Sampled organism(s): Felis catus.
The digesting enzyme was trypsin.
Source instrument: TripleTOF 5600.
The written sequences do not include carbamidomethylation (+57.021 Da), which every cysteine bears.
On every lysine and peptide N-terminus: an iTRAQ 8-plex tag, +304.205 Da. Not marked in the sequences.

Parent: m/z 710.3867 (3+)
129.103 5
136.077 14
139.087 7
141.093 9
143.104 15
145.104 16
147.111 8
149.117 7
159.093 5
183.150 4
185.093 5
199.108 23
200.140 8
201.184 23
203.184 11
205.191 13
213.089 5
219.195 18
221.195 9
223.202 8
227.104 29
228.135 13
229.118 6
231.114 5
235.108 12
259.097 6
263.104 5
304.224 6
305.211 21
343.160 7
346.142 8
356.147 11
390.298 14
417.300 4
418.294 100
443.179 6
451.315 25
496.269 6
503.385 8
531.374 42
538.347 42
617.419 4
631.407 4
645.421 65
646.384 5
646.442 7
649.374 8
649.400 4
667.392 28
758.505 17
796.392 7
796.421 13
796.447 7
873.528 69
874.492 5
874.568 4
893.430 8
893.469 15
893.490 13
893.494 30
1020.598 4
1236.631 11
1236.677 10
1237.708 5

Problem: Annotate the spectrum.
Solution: y1 at 451.315, y2 at 538.347, y3 at 667.392, y5 at 893.490, b1 at 418.294, b2 at 531.374, b3 at 645.421, b4 at 758.505, b5 at 873.528, b6 at 1020.598, b8 at 1236.677, y3-H2O at 649.374, a1 at 390.298, a2 at 503.385, a3 at 617.419, IN-CO internal at 200.140, IN internal at 228.135, ID internal at 229.118, NID internal at 343.160, TDPE internal at 443.179, tag ion at 305.211

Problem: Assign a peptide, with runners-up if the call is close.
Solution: LINIDFTDPEESK [99%]

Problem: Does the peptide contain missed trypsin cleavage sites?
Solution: Missed sites: 0.

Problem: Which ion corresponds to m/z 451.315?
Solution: The m/z 451.315 peak is y1, meaning the last residue (K), charge 1+.

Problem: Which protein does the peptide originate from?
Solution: Prolyl endopeptidase (PREP, A0ABI7VX42), residues 334 to 346.